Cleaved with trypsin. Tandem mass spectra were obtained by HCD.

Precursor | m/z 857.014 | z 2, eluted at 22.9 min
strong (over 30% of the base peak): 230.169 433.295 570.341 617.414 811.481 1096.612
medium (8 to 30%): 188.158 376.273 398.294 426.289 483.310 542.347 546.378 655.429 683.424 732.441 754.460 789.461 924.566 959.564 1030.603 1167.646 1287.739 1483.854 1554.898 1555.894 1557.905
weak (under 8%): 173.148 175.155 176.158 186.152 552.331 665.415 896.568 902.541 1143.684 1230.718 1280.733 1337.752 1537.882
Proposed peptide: (+229.16)-PVGSLAGIGDALGK(+229.16)
Certainty: 99%
Molecular formula: C71[13C]8H135N17[15N]2O22
Theoretical neutral mass: 1712.0238 Da
Bonds covered: 12 of 13
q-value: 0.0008
Observed mass: 1712.013 Da
What each peak is:
- cleaved tag, 230.169
- y(1), 376.273
- a(2), 398.294
- b(2), 426.289
- y(2), 433.295
- b(3), 483.310
- a(4), 542.347
- y(3), 546.378
- b(4)-H2O, 552.331
- b(4), 570.341
- y(4), 617.414
- a(5), 655.429
- b(5)-H2O, 665.415
- b(5), 683.424
- y(5), 732.441
- b(6), 754.460
- y(6), 789.461
- b(7), 811.481
- a(8), 896.568
- y(7), 902.541
- b(8), 924.566
- y(8), 959.564
- y(9), 1030.603
- b(10), 1096.612
- y(10), 1143.684
- b(11), 1167.646
- y(11), 1230.718
- b(12), 1280.733
- y(12), 1287.739
- b(13), 1337.752